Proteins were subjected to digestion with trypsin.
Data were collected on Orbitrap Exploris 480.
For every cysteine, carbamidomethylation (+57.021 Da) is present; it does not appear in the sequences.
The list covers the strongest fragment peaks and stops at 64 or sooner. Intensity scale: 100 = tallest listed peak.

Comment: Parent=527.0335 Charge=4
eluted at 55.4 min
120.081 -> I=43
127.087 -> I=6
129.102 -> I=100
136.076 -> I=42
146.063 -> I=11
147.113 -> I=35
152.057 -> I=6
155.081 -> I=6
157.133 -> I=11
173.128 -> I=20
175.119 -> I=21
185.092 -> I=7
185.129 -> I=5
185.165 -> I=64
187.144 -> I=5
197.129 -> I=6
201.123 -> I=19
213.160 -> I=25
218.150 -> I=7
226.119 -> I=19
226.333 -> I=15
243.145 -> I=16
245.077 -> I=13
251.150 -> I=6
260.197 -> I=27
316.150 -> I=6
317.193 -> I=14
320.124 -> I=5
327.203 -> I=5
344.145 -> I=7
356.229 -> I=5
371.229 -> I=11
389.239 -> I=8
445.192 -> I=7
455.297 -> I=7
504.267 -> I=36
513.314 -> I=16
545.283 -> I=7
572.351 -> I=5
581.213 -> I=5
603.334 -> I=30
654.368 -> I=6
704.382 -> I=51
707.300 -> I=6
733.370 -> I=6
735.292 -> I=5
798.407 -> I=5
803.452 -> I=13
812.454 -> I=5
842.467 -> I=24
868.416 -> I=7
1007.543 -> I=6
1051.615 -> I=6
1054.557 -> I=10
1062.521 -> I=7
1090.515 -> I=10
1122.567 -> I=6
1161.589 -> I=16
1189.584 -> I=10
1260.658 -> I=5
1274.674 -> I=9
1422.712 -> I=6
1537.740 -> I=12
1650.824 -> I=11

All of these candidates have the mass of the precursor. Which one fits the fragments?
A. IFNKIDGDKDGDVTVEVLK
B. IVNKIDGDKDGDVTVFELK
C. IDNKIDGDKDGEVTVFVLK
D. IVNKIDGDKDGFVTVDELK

The answer is D, IVNKIDGDKDGFVTVDELK.

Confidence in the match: 99%
What each peak is: immonium F = 120.081, y1-H2O = 129.102, y1 = 147.113, int. VT-CO = 173.128, a2 = 185.165, int. VT = 201.123, b2 = 213.160, int. NK = 243.145, int. DE = 245.077, y2 = 260.197, int. TVD = 316.150, int. DGF = 320.124, b3 = 327.203, int. VDE = 344.145, int. NKI = 356.229, y3-H2O = 371.229, y3 = 389.239, int. TVDE = 445.192, b4 = 455.297, y4 = 504.267, y5 = 603.334, y6 = 704.382, y7 = 803.452, y9 = 1007.543, y10 = 1122.567, y13 = 1422.712, y14 = 1537.740, y15 = 1650.824